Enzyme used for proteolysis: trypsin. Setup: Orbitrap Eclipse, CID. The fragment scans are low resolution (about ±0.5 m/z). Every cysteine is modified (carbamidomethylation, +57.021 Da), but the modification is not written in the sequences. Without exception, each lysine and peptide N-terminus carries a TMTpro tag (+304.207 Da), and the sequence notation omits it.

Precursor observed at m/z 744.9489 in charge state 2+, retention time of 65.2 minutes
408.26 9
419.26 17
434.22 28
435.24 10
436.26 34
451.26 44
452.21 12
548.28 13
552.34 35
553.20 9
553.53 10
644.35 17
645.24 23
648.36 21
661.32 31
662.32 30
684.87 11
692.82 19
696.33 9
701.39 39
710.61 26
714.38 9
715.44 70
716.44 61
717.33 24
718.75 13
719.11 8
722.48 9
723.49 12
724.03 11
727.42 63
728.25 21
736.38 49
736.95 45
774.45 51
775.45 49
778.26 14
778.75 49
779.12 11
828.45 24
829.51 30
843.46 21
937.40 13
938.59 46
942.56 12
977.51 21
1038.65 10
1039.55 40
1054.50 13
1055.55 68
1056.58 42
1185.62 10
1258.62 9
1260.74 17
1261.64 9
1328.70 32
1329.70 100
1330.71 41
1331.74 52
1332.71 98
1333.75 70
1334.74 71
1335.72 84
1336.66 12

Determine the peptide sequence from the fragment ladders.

The precursor has m/z 744.9489 and charge 2+, which gives a neutral mass of 1487.883 Da.

From the C-terminus, the y series, with water plus one proton (19.018) as its origin:
y1 451.26: +432.24 = K(+304.21)
y2 552.34: +101.08 = T
y3 715.44: +163.10 = Y
y4 828.45: +113.01 = L/I
y6 1055.55: +227.10 = a mass that would fit A + R, or L/I + N, or Q + V
Subtracting the last y ion from MH+: 433.34 = E with the terminal +304.21

The b series goes from the N-terminus, and its starting value is a proton (1.007):
b1 434.22: +433.21 = E with the terminal +304.21
b2 548.28: +114.06 = N
b3 661.32: +113.04 = L/I
b4 774.45: +113.13 = L/I
b5 937.40: +162.95 = Y
Going from the last b ion to the whole peptide (MH+ minus water): 533.48 = a mass that would fit K(+304.21) + T

Peptide match ENLIYTK; calc. mass 1487.884 Da. These steps cannot tell L from I.

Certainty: confident, 99%
Fragment ions:
715.44 → y3
1055.55 → y6
774.45 → b4
451.26 → y1
1056.58 → y6 M+1
552.34 → y2
661.32 → b3
434.22 → b1
828.45 → y4
644.35 → b3-NH3
937.40 → b5
548.28 → b2
452.21 → y1 M+1
435.24 → b1 M+1
1038.65 → b6 or y6-NH3
553.20 → y2 M+1